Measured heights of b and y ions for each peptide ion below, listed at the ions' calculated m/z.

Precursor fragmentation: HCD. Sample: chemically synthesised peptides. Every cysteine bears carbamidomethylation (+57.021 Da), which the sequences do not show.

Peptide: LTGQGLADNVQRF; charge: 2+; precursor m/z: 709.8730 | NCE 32
166.086	5	y1
215.139	33	b2
272.160	3	b3
322.187	17	y2
400.219	6	b4
450.246	22	y3
457.241	6	b5
481.756	1	y8^2+
510.267	2	y9^2+
549.314	12	y4
570.325	1	b6
574.296	2	y10^2+
602.807	2	y11^2+
653.331	1	y12^2+
663.357	46	y5
778.384	47	y6
849.421	100	y7
962.505	26	y8
1019.527	99	y9
1147.585	7	y10
1204.607	43	y11
1305.655	7	y12

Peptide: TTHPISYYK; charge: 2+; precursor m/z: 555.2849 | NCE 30
147.113	19	y1
203.103	8	b2
310.176	9	y2
340.162	34	b3
385.708	4	y6^2+
454.237	70	y7^2+
473.239	4	y3
504.761	6	y8^2+
560.271	9	y4
673.356	4	y5
770.408	100	y6
800.394	5	b7
907.467	12	y7
963.457	4	b8

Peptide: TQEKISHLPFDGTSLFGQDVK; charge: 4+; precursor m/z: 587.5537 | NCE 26
147.113	7	y1
230.114	10	b2
246.181	11	y2
347.182	28	y6^2+
359.156	3	b3
361.208	4	y3
403.724	6	y7^2+
447.240	2	y8^2+
451.898	3	b12^3+
469.259	4	b8^2+
489.267	5	y4
546.288	76	y5
591.319	2	b10^2+
648.833	12	b11^2+
677.344	13	b12^2+
687.367	3	b6
693.357	100	y6
705.849	5	y13^2+
727.867	14	b13^2+
749.387	5	y20^3+
762.391	68	y14^2+
771.383	41	b14^2+
806.441	14	y7
824.426	3	b7
827.925	20	b15^2+
830.920	3	y15^2+
893.473	7	y8
937.510	11	b8

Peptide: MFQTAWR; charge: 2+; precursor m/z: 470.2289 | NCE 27
175.119	7	y1
279.116	17	b2
331.174	2	y5^2+
361.198	7	y2
404.709	6	y6^2+
407.175	5	b3
432.235	14	y3
508.222	1	b4
533.283	51	y4
661.342	100	y5
808.410	39	y6

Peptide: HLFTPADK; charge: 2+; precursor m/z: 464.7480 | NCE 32
147.113	29	y1
250.137	1	b4^2+
251.150	100	b2
262.140	35	y2
298.663	2	b5^2+
333.177	7	y3
334.182	1	b6^2+
398.219	11	b3
430.230	92	y4
499.266	20	b4
531.277	13	y5
596.319	1	b5
667.356	5	b6
678.346	34	y6
782.383	6	b7
791.430	19	y7

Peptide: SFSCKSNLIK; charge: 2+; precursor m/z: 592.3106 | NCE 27
147.113	59	y1
235.108	40	b2
260.197	22	y2
322.140	9	b3
373.281	5	y3
406.174	4	b7^2+
431.744	12	y7^2+
462.716	12	b8^2+
475.260	100	y8^2+
482.170	3	b4
487.324	5	y4
519.258	1	b9^2+
548.795	27	y9^2+
574.356	25	y5
610.265	4	b5
697.297	4	b6
702.451	20	y6
811.340	13	b7
862.482	21	y7
924.424	45	b8
949.514	69	y8
1037.508	24	b9

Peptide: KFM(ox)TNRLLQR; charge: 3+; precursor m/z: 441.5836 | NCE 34
175.119	54	y1
208.634	1	y3^2+
212.107	1	b3^2+
276.171	4	b2
303.178	12	y2
343.227	3	y5^2+
397.703	3	b6^2+
400.248	23	y6^2+
416.262	16	y3
423.206	3	b3
450.772	32	y7^2+
454.245	2	b7^2+
510.787	2	b8^2+
524.290	49	y8^2+
529.346	15	y4
574.816	2	b9^2+
597.824	100	y9^2+

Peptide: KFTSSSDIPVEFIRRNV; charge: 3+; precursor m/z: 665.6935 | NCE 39
118.086	3	y1
276.171	16	b2
388.230	7	y3
402.746	15	y6^2+
544.331	4	y4
565.327	38	y9^2+
621.870	100	y10^2+
679.383	7	y11^2+
722.899	10	y12^2+
766.415	13	y13^2+
804.484	5	y6
809.931	35	y14^2+
860.455	73	y15^2+
933.526	6	y7
933.989	35	y16^2+
939.497	4	b16^2+
1129.648	19	y9

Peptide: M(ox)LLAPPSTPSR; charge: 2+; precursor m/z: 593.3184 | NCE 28
261.127	31	b2
322.672	1	y6^2+
359.204	2	y3
371.198	18	y7^2+
374.211	47	b3
445.248	14	b4
460.251	1	y4
644.336	6	y6
726.385	1	b7
741.389	100	y7
812.426	43	y8
925.510	26	y9
1038.594	2	y10

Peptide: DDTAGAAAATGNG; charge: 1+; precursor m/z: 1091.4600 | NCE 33
190.082	7	y2
231.061	3	b2
247.104	6	y3
332.109	16	b3
348.151	25	y4
403.146	10	b4
419.188	13	y5
460.167	17	b5
490.226	12	y6
531.205	65	b6
561.263	9	y7
602.242	100	b7
673.279	78	b8
689.321	4	y9
744.316	29	b9
845.364	9	b10

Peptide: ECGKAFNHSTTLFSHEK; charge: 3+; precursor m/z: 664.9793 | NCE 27
147.113	21	y1
276.155	19	y2
290.081	26	b2
347.102	4	b3
413.214	16	y3
472.706	24	b8^2+
481.751	3	y8^2+
500.246	19	y4
516.222	30	b9^2+
525.267	8	y9^2+
546.234	4	b5
566.746	5	b10^2+
593.796	20	y10^2+
617.269	6	b11^2+
647.315	100	y5
650.818	13	y11^2+
673.812	6	b12^2+
693.302	3	b6
724.352	15	y12^2+
747.346	4	b13^2+
759.870	43	y13^2+
790.862	6	b14^2+
807.345	9	b7
823.918	5	y14^2+
852.429	77	y15^2+
859.391	4	b15^2+
861.446	39	y7
923.912	14	b16^2+
962.494	71	y8
1049.526	54	y9